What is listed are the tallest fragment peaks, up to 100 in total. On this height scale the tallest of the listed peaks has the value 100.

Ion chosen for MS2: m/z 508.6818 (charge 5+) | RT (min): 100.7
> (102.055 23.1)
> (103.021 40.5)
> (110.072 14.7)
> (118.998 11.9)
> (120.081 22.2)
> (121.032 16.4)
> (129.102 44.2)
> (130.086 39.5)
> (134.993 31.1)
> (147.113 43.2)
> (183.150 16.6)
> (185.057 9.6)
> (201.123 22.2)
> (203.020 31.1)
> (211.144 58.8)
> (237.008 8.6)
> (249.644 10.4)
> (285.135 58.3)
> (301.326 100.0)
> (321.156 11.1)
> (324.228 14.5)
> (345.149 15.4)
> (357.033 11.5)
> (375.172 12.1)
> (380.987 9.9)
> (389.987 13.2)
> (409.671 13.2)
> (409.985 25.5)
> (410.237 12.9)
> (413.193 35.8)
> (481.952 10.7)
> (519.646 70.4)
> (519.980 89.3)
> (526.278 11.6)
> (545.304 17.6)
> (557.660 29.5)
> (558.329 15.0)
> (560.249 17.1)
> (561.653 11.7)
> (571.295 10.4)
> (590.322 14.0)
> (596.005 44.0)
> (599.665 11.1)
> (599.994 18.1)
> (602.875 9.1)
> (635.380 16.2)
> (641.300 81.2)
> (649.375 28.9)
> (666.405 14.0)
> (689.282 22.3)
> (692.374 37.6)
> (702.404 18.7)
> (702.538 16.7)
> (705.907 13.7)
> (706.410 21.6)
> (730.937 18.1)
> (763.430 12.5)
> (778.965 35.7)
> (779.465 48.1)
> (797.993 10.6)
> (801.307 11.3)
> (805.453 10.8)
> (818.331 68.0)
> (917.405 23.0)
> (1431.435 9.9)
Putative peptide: FHQLDIDNPQSIRALRDFLLK, probability 0.99
Formula: C115H183N33O32
Theoretical neutral mass: 2538.3707 Da
Explained intensity: 42%
Protein match: Carbonyl reductase [NADPH] 1 (Cbr1, P48758)
Protein's organism: Mus musculus
Observed mass: 2538.373 Da
Peak annotations: y1 = 147.113, y5 = 635.380, y11^2 = 666.405, y13^2 = 778.965, y13^3 = 519.646, y14^3 = 557.660, y15^3 = 596.005, b2 = 285.135, b3 = 413.193, b4 = 526.278, b5 = 641.300, b5^2 = 321.156, y1-H2O = 129.102, y1-NH3 = 130.086, imm. H = 110.072, imm. F = 120.081, y13^3+i = 519.980, y13^2+i = 779.465

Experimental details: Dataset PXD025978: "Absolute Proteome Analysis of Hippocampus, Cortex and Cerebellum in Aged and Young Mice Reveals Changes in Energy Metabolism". organism=Mus musculus. The sample: strain: C57BL/10J; extract: SDS lysate, MED FASP LysC and trypsin digest. Proteolysis: trypsin. Instrument: Q Exactive HF (fragmentation by HCD).